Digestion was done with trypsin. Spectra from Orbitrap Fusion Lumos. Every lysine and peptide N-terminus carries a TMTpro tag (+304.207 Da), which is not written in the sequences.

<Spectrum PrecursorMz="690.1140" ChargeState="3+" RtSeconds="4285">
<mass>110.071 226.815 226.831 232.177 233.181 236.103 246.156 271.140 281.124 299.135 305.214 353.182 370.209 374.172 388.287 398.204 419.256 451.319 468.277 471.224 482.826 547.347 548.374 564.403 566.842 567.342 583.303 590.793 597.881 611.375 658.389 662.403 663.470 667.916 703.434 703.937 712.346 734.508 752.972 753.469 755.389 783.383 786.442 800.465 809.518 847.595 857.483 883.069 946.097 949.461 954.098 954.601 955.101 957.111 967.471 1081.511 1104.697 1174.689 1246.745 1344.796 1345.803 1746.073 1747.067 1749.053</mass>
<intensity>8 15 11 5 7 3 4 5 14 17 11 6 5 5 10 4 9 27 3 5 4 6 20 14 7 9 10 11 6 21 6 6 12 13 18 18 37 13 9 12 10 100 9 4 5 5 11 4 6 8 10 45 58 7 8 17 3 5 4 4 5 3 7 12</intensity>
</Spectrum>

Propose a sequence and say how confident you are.
NIKEQIAVLK (0.99)

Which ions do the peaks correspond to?
305.214 → cleaved tag
419.256 → b1
451.319 → y1
482.826 → b3 2+
547.347 → b4 2+
564.403 → y2
611.375 → b5 2+
663.470 → y3
667.916 → b6 2+
703.434 → b7 2+
703.937 → b7 2+ isotope
734.508 → y4
752.972 → b8 2+
753.469 → b8 2+ isotope
809.518 → b9 2+
847.595 → y5
1104.697 → y7

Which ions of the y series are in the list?
y1, y2, y3, y4, y5 and y7.

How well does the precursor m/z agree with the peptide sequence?
The calculated m/z equals 690.1152; accordingly, the error equals -1.7 ppm.

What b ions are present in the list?
b1, b3, b4, b5, b6, b7, b8 and b9.

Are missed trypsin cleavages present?
1 found, after K3.